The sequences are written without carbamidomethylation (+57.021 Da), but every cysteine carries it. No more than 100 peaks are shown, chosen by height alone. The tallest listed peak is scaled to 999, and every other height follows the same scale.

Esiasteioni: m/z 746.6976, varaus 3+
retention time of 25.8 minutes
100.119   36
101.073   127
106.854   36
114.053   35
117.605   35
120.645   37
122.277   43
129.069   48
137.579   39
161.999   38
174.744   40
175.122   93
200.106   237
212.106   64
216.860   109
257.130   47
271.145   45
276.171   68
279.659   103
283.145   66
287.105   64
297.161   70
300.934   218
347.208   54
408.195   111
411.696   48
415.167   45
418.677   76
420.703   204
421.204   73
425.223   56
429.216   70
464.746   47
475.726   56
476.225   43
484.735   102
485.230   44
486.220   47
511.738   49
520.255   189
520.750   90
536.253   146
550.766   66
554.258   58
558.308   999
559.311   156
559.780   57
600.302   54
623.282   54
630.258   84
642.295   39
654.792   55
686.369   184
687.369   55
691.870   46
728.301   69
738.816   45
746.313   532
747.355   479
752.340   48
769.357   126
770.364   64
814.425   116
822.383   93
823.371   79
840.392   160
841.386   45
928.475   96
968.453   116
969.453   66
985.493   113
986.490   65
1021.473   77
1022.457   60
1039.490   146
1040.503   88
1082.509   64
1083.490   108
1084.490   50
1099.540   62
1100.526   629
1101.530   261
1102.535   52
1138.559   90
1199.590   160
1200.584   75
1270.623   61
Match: EPAQQSQAQAVN[Deamidated]GNQQPNATR - 0.99
PTMs: deamidation on N12
Calculated monoisotopic mass: 2237.0421 Da
Explained intensity: 65%
Bonds covered: 14 of 20
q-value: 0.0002
Protein: Cell division protein SepF (sepF, A0A1D2LWH4)
Protein positions: 33-53
Organism: Brochothrix thermosphacta
Measured neutral mass: 2237.071 Da
Peak identities:
- 175.122: y1
- 276.171: y2
- 347.208: y3
- 558.308: y5
- 279.659: y5++
- 686.369: y6
- 814.425: y7
- 928.475: y8
- 464.746: y8++
- 985.493: y9
- 1100.526: y10
- 550.766: y10++
- 1199.590: y11
- 600.302: y11++
- 1270.623: y12
- 554.258: b5
- 769.357: b7
- 840.392: b8
- 968.453: b9
- 1039.490: b10
- 1138.559: b11
- 271.145: y5-NH3++
- 484.735: y9-NH3++
- 1082.509: y10-H2O
- 1083.490: y10-NH3
- 408.195: b4-H2O
- 536.253: b5-H2O
- 623.282: b6-H2O
- 752.340: b7-NH3
- 822.383: b8-H2O
- 823.371: b8-NH3
- 1021.473: b10-H2O
- 1022.457: b10-NH3
- 200.106: int(AQ)
- 212.106: int(PN)
- 257.130: int(QQ)
- 283.145: int(PNA)
- 287.105: int(N[Deamidated]GN)
- 297.161: int(PAQ)
- 425.223: int(PAQQ)
- 101.073: immonium Q
- 559.311: y5 M+1
- 687.369: y6 M+1
- 770.364: b7 M+1
- 969.453: b9 M+1
- 986.490: y9 M+1
- 1040.503: b10 M+1
- 1084.490: y10-NH3 M+1
- 1101.530: y10 M+1
- 1102.535: y10 M+2
- 1200.584: y11 M+1

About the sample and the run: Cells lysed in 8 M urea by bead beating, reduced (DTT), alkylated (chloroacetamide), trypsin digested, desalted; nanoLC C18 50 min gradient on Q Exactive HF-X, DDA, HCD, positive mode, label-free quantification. Proteins were subjected to digestion with trypsin. Fragmentation was carried out by HCD, with Q Exactive HF-X as the instrument.